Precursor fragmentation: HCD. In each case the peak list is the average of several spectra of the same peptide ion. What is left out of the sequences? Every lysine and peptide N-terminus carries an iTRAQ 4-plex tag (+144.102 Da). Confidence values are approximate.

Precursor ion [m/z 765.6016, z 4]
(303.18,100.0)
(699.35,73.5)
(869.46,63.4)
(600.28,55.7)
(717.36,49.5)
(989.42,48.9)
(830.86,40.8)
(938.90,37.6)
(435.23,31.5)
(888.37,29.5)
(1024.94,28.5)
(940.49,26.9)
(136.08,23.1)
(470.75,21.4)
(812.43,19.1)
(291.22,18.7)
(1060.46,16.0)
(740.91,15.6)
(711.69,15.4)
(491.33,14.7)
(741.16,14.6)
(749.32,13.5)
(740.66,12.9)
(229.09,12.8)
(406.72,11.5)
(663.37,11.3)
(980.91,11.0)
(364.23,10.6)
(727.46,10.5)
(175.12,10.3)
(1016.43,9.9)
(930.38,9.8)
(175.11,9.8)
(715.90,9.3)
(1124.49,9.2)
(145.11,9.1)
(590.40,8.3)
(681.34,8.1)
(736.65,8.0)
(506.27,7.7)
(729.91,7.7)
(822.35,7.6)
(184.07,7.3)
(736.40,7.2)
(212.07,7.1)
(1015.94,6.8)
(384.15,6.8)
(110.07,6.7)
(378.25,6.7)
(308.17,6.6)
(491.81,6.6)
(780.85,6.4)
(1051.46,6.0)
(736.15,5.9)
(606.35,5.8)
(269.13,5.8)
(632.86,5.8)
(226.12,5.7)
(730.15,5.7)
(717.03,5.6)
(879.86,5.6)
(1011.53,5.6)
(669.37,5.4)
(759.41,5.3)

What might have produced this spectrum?
YYEVLGAAATTDYNNNHEGREEDQR (0.99)

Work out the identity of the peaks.
y1 (175.12); y2 (303.18); y12++ (749.32); y13++ (830.86); y14++ (888.37); y15++ (938.90); y16++ (989.42); y17++ (1024.94); y18++ (1060.46); y20++ (1124.49); b1 (308.17); b3 (600.28); b4 (699.35); b5 (812.43); b6 (869.46); b7 (940.49); b8 (1011.53); y13-NH3++ (822.35); y14-NH3++ (879.86); y15-NH3++ (930.38); y16-NH3++ (980.91); y17-H2O++ (1015.94); y17-NH3++ (1016.43); y18-H2O++ (1051.46); b4-H2O (681.34); internal NN (229.09); immonium H (110.07); immonium Y (136.08); intact tag (145.11)

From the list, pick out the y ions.
y1, y2, y12, y13, y14, y15, y16, y17, y18 and y20.